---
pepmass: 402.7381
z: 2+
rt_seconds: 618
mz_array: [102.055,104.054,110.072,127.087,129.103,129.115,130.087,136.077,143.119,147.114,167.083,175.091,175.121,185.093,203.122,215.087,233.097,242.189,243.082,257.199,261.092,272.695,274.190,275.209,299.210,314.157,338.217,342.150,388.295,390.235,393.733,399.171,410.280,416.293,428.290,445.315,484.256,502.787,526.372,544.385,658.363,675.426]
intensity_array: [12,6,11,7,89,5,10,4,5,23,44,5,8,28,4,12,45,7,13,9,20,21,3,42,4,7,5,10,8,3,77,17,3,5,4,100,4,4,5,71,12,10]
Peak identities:
ion	m/z
a1	102.055
Imm-M	104.054
y1-H2O	129.103
y1-NH3	130.087
y1	147.114
a2	233.097
internal-IK	242.189
b2-H2O	243.082
y2-H2O	257.199
b2	261.092
y5 2+	272.695
y2	275.209
internal-GIK	299.210
y6 2+	338.217
b3-H2O	342.150
y3	388.295
precursor-H2O 2+	393.733
b4-H2O	399.171
y4-NH3	428.290
y4	445.315
y5	544.385
b6	658.363
y6	675.426
Candidate: EMVGIKK
Probability: 99%
Not ruled out: nothing close
Modified residues: none
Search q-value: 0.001
Measured neutral mass: 803.462 Da
Stretches of unproven order: none

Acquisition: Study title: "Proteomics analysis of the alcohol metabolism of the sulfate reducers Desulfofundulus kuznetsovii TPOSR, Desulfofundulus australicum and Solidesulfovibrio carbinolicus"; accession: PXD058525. Protein cleavage by trypsin. Instrument: Orbitrap Exploris 480, HCD.